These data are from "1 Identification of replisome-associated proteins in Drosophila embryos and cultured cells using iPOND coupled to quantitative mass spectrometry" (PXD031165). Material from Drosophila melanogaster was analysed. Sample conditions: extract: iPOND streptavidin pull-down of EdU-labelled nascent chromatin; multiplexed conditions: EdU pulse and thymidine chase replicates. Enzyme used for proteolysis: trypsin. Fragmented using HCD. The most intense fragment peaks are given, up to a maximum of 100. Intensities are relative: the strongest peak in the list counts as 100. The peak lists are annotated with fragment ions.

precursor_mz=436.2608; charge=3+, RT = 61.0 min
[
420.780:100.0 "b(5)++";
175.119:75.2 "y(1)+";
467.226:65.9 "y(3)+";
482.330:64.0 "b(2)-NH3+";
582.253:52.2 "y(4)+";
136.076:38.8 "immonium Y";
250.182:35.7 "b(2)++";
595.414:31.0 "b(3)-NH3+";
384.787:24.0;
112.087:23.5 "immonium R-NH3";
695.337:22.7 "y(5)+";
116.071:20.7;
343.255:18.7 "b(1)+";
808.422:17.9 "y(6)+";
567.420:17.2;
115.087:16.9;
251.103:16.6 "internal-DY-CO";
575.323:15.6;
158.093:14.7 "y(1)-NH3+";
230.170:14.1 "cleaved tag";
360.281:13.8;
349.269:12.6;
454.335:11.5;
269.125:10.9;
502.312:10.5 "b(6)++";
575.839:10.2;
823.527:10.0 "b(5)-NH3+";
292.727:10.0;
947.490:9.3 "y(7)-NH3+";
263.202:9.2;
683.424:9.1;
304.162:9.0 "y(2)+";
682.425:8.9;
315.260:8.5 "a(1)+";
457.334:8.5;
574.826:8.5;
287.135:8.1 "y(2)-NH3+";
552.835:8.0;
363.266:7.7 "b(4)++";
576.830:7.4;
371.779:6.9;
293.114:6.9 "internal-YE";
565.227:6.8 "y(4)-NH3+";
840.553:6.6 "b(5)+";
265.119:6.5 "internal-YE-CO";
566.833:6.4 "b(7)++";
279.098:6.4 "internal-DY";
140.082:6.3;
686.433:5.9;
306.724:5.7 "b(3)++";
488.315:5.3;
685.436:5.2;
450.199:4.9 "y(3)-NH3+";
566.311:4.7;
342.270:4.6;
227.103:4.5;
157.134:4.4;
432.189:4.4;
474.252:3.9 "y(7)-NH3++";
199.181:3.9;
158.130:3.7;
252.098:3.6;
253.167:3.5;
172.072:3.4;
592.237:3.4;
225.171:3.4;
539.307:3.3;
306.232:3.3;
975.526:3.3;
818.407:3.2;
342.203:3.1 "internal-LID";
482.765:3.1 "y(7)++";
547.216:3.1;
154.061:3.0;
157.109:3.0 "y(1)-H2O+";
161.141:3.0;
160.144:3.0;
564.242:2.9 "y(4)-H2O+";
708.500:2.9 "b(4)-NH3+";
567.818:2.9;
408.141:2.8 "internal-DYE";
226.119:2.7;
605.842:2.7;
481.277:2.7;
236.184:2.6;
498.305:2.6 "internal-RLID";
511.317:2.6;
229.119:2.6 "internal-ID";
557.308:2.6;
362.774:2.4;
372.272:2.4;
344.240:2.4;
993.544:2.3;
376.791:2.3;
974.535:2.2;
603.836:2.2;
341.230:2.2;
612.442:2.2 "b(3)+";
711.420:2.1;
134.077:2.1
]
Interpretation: (tmt)-IRLIDYER
Confidence in the match: near certain
Chemical formula: C56[13C]4H100N15[15N]O16
Theoretical neutral mass: 1305.7608 Da
Matched intensity: 67%
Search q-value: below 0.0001
Residues the ladder does not order: none